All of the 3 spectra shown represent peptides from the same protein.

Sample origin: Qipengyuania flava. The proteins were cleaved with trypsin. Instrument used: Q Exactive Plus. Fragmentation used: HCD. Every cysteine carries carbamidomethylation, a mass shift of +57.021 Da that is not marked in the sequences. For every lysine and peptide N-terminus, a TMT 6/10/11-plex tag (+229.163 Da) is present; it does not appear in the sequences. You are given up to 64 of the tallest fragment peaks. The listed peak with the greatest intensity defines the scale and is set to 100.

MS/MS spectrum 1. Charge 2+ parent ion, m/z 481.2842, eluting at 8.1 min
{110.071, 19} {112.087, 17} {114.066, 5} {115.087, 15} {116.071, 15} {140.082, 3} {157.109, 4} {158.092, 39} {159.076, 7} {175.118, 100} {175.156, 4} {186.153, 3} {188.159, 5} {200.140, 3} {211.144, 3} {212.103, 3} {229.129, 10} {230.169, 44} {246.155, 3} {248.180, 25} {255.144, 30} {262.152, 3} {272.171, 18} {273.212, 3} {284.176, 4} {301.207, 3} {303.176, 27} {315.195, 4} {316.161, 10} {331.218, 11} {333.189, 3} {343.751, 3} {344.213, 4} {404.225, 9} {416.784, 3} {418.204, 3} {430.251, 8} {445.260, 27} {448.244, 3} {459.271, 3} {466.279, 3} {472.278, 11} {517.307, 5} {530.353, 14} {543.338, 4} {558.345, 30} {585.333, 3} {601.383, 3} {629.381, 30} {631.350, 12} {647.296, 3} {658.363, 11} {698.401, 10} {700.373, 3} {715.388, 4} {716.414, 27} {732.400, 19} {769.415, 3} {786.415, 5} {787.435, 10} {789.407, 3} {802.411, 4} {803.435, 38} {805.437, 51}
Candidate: TNIASAR
Chance of being right: 0.99
Assigned peaks: 175.118: y1, 246.155: y2, 333.189: y3, 404.225: y4, 517.307: y5, 631.350: y6, 331.218: b1, 445.260: b2, 558.345: b3, 629.381: b4, 716.414: b5, 157.109: y1-H2O, 158.092: y1-NH3, 229.129: y2-NH3, 316.161: y3-NH3, 698.401: b5-H2O, 530.353: a3, 601.383: a4, 472.278: precursor-H2O(2+), 159.076: int. AS, 112.087: R-NH3 immonium, 230.169: intact tag

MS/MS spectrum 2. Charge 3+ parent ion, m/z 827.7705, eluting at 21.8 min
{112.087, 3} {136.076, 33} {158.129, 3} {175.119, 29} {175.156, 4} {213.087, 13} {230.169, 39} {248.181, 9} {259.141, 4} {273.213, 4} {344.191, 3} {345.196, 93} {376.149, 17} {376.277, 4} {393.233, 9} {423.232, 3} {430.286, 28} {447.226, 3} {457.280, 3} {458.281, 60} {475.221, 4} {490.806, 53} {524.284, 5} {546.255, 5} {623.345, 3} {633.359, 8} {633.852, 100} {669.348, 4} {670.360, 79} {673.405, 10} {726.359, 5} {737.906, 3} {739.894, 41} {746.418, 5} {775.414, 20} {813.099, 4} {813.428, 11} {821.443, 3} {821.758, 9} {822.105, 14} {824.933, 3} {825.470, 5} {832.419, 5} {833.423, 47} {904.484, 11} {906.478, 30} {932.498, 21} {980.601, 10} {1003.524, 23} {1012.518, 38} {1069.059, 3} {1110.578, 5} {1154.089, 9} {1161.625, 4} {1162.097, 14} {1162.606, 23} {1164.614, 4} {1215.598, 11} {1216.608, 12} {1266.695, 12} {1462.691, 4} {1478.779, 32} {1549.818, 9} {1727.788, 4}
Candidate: DIPDYVAPDGNDKVTFTR
Chance of being right: 0.99
Assigned peaks: 175.119: y1, 423.232: y3, 524.284: y4, 623.345: y5, 980.601: y6, 490.806: y6(2+), 1266.695: y9, 633.852: y9(2+), 1478.779: y11, 739.894: y11(2+), 1549.818: y12, 775.414: y12(2+), 824.933: y13(2+), 906.478: y14(2+), 1012.518: y16(2+), 1069.059: y17(2+), 345.196: b1, 458.281: b2, 670.360: b4, 833.423: b5, 932.498: b6, 1003.524: b7, 1215.598: b9, 1154.089: b17(2+), 259.141: y2-NH3, 430.286: a2, 821.758: precursor-H2O(3+), 822.105: precursor-NH3(3+), 213.087: int. PD, 376.149: int. PDY, 475.221: int. PDYV, 546.255: int. PDYVA, 673.405: int. DKVT, 112.087: R-NH3 immonium, 136.076: Y immonium, 230.169: intact tag, 1216.608: b9 13C

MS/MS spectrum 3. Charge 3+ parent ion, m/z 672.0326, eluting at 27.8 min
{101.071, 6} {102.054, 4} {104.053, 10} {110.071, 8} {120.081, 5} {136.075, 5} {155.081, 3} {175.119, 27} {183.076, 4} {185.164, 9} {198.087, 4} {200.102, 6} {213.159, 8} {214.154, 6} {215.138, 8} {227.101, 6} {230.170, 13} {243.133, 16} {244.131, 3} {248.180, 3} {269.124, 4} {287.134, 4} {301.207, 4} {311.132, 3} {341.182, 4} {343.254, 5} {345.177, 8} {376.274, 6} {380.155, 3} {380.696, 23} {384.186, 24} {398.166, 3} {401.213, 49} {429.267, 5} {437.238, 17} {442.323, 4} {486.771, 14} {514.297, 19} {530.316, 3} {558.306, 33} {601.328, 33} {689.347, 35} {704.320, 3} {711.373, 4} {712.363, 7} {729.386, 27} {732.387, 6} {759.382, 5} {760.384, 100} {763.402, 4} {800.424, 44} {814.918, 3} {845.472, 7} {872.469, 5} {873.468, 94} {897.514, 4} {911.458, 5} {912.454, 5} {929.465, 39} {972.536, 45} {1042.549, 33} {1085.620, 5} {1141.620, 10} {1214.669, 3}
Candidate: AQEMALVIEAQSLPER
Chance of being right: 0.99
Assigned peaks: 175.119: y1, 401.213: y3, 514.297: y4, 601.328: y5, 729.386: y6, 800.424: y7, 929.465: y8, 1042.549: y9, 1141.620: y10, 301.207: b1, 429.267: b2, 558.306: b3, 689.347: b4, 760.384: b5, 873.468: b6, 972.536: b7, 1085.620: b8, 1214.669: b9, 287.134: y2-NH3, 384.186: y3-NH3, 711.373: y6-H2O, 712.363: y6-NH3, 911.458: y8-H2O, 530.316: a3, 732.387: a5, 845.472: a6, 185.164: int. LV-CO, 200.102: int. AQ, 213.159: int. LV, 215.138: int. IE-CO, 227.101: int. PE, 243.133: int. IE, 101.071: Q immonium, 102.054: E immonium, 104.053: M immonium, 230.170: intact tag, 912.454: y8-H2O 13C

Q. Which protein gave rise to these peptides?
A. Small ribosomal subunit protein uS4 (rpsD, A0A222EZU8).

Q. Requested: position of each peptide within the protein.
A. TNIASAR (128-134), AQEMALVIEAQSLPER (147-162), DIPDYVAPDGNDKVTFTR (163-180).

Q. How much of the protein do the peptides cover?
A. 20% of the protein: 41 of 204 residues.